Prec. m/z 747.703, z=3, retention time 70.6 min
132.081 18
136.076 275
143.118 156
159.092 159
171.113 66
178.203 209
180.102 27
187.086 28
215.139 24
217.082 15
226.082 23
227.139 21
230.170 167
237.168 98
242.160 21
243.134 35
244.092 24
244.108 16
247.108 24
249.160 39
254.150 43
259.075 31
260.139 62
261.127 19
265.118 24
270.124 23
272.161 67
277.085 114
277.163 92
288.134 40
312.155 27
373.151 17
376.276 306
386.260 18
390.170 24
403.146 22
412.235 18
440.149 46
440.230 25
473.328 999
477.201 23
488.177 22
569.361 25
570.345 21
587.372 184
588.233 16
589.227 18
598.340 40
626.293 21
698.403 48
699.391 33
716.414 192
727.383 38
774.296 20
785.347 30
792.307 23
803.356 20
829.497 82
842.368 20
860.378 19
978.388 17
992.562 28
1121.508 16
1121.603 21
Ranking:
- GITWGEDTLM[Oxidation]EYLENPK[TMT6plex] (99%)
Modifications: oxidation on M10 and a TMT 6/10/11-plex tag on K17; Cleavages seen: 10 of 16; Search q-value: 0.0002; Taxon: Mus musculus; Measured neutral mass: 2240.087 Da; Order taken from the database: G1-I2, W4-T8, L9-M10
Assignments:
136.076	imm. Y
143.118	a2+
159.092	imm. W
171.113	b2+
215.139	int. IT
217.082	int. DT
226.082	int. EN-H2O
230.170	cleaved tag
237.168	y2++
243.134	int. LE
244.092	int. EN
244.108	int. WG
254.150	b3-H2O+
259.075	int. M[Oxidation]E-H2O
260.139	int. TW-CO
261.127	int. LM[Oxidation]
270.124	int. TW-H2O
272.161	b3+
277.085	int. M[Oxidation]E
288.134	int. TW
373.151	int. WGE
376.276	y1+
390.170	int. LM[Oxidation]E
403.146	int. GEDT
440.149	int. M[Oxidation]EY
440.230	b4-H2O+
473.328	y2+
477.201	int. DTLM[Oxidation]
488.177	int. WGED
569.361	y3-H2O+
570.345	y3-NH3+
587.372	y3+
626.293	b6-H2O+
698.403	y4-H2O+
699.391	y4-NH3+
716.414	y4+
829.497	y5+
842.368	b8-H2O+
860.378	b8+
992.562	y6+
1121.603	y7+

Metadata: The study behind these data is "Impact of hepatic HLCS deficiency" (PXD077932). This one is from Mus musculus. Sample conditions: run type: fraction series; material: liver; genotype: Hlcs floxed; time: 24 h fasted; tmt mix: eGFP-injected control and iCre-injected Hlcs liver knockout; fraction: 18. The peptides come from proteins digested with trypsin. Mass spectrometer: Orbitrap Fusion Lumos. Fragmentation method: HCD.